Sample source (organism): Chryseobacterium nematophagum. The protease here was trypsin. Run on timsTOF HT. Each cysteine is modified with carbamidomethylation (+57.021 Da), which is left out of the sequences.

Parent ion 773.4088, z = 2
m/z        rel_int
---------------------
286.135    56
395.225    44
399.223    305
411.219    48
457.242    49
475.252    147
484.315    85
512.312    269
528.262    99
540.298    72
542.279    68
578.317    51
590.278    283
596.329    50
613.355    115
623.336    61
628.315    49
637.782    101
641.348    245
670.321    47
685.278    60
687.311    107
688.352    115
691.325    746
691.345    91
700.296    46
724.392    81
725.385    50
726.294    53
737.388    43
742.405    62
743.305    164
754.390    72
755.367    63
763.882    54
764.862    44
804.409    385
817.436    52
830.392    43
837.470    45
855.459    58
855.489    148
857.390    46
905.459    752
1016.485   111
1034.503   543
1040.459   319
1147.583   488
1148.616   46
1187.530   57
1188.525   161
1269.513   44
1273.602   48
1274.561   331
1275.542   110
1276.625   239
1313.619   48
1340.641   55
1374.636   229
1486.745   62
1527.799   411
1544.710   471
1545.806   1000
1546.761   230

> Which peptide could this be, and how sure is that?
LGVELETLTDEQAK
Reliability: very strong, 99%
Next best: n/a

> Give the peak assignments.
1545.806 [prec] | 905.459 [y8] | 691.325 [y6] | 1034.503 [y9] | 1147.583 [y10] | 804.409 [y7] | 399.223 [b4] | 590.278 [y5] | 512.312 [b5] | 641.348 [b6] | 1276.625 [y11] | 855.489 [b8] | 475.252 [y4] | 613.355 [a6] | 688.352 [y12 2+] | 1016.485 [y9-H2O] | 484.315 [a5] | 724.392 [b7-H2O] | 742.405 [b7] | 623.336 [b6-H2O] | 457.242 [y4-H2O] | 837.470 [b8-H2O]

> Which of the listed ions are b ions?
b4, b5, b6, b7 and b8.

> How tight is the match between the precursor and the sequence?
Referenced to the computed m/z of 773.4040, the error is +6.3 ppm.